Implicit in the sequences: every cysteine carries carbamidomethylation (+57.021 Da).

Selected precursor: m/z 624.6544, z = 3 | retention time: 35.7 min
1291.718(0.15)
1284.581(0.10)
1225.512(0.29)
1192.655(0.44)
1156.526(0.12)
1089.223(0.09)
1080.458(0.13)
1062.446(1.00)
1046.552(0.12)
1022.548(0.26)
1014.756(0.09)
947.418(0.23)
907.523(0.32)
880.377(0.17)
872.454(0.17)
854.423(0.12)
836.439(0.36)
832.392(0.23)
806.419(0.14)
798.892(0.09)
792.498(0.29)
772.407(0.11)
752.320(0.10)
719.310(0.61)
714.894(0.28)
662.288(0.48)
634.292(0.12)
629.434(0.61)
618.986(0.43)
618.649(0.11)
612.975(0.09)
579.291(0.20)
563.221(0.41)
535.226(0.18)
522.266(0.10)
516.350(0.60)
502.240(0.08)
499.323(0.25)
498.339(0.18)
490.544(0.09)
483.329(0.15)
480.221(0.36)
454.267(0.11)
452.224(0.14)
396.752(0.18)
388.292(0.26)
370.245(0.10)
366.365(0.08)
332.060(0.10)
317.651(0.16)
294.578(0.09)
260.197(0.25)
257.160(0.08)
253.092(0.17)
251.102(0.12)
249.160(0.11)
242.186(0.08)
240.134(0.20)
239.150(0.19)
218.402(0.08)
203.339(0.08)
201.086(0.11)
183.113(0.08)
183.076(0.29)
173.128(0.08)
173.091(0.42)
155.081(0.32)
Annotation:
  260.197 y2+
  388.292 y3+
  516.350 y4+
  629.434 y5+
  792.498 y6+
  396.752 y6++
  907.523 y7+
  454.267 y7++
  1022.548 y8+
  1192.655 y10+
  1291.718 y11+
  714.894 y12++
  772.407 y13++
  836.439 y15++
  201.086 b2+
  1080.458 b11+
  242.186 y2-H2O+
  498.339 y4-H2O+
  499.323 y4-NH3+
  183.076 b2-H2O+
  563.221 b6-H2O+
  662.288 b7-H2O+
  719.310 b8-H2O+
  832.392 b9-H2O+
  947.418 b10-H2O+
  1062.446 b11-H2O+
  1225.512 b12-H2O+
  854.423 b16-H2O++
  173.091 a2+
  618.649 precursor-H2O+++
  253.092 internal-DH
  257.160 internal-QK
  370.245 internal-LQK
  483.329 internal-LQKI
Peptide call: EAGADHVGLDDYLQKIK
How sure: 99%
Alternatives: n/a
Modified residues: none; Chemical formula: C82H130N22O28; Theoretical neutral mass: 1870.9425 Da; Precursor error: -0.6 ppm; Share of listed intensity explained: 67%; Bond coverage: 12 of 16; Source protein: Large ribosomal subunit protein uL1 (rplA, A5FIJ0); Position in protein: 89-105; Measured neutral mass: 1870.941 Da

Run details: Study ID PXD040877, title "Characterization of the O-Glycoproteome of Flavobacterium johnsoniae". The analysed material came from Flavobacterium johnsoniae UW101. Sample conditions: strain: UW101; extract: SDS-PAGE gel bands, trypsin digest. Digest: trypsin. Tandem mass spectra were obtained on Orbitrap Fusion Lumos.